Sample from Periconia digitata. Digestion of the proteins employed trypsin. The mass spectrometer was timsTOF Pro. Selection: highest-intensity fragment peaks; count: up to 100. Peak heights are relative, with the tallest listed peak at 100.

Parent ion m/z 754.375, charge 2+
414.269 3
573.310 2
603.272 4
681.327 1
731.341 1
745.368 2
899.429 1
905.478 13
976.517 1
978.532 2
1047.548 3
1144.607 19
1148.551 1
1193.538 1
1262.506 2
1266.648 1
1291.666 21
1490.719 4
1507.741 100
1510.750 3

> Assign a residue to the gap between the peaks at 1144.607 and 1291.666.
The distance between the peaks is 147.059, which fits the residue mass of phenylalanine (F), 147.068.

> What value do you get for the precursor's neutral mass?
In daltons, 1506.735, from (m/z − 1.00728) × 2.

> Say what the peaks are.
y4 at 414.269, b6 at 603.272, b13++ at 681.327, precursor-H2O++ at 745.368, y8 at 905.478, y9 at 976.517, y10 at 1047.548, y11 at 1144.607, y12 at 1291.666, precursor at 1507.741

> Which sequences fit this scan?
1) TDFPAAPQHEPAVK, 99%

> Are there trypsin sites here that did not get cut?
Missed cleavages: none.

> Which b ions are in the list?
b6 and b13.

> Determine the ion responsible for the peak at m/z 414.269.
Assignment for m/z 414.269: y4, i.e. the last 4 residues (PAVK), charge 1+.